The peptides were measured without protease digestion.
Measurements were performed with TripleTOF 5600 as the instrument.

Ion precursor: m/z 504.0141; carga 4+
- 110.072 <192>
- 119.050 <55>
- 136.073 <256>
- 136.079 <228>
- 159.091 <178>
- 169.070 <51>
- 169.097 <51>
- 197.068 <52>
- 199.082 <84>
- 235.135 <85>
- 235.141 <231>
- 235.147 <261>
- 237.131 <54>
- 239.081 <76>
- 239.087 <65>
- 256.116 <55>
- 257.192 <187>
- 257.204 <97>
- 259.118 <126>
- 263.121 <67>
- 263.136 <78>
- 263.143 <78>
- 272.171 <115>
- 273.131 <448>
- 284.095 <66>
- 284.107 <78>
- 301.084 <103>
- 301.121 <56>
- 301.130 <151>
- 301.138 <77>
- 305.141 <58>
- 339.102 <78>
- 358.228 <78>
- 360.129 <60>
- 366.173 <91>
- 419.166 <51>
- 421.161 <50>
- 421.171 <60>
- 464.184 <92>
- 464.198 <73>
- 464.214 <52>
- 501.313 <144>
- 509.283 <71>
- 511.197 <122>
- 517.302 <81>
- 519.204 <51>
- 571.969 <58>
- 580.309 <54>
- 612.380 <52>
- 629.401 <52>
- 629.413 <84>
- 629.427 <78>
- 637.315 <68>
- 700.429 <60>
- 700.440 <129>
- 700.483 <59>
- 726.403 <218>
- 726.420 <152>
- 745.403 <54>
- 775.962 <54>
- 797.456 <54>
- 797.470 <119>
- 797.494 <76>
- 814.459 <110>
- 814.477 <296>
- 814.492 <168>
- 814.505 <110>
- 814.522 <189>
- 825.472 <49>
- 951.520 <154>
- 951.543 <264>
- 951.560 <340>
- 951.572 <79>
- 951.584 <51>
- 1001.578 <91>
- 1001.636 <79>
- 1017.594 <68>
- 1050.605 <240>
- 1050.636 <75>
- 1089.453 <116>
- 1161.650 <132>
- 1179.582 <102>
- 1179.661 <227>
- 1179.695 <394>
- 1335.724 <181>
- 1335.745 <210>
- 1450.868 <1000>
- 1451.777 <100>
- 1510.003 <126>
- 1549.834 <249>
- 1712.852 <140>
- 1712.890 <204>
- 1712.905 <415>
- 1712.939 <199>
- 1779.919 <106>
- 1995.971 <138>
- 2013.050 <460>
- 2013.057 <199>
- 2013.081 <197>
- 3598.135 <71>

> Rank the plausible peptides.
{"NWYVDGVEVHNAKTKPR": "99%"}

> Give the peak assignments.
272.171 = y2, 501.313 = y4, 629.413 = y5, 700.440 = y6, 814.492 = y7, 951.543 = y8, 1050.605 = y9, 1179.661 = y10, 1335.745 = y12, 1549.834 = y14, 1712.905 = y15, 301.130 = b2, 464.198 = b3, 612.380 = y5-NH3, 797.456 = y7-NH3, 1161.650 = y10-H2O, 284.107 = b2-NH3, 273.131 = a2, 2013.050 = precursor, 366.173 = internal EVH, 110.072 = imm(H), 136.073 = imm(Y), 159.091 = imm(W)

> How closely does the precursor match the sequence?
Against the calculated m/z of 504.0130, the error is +2.2 ppm.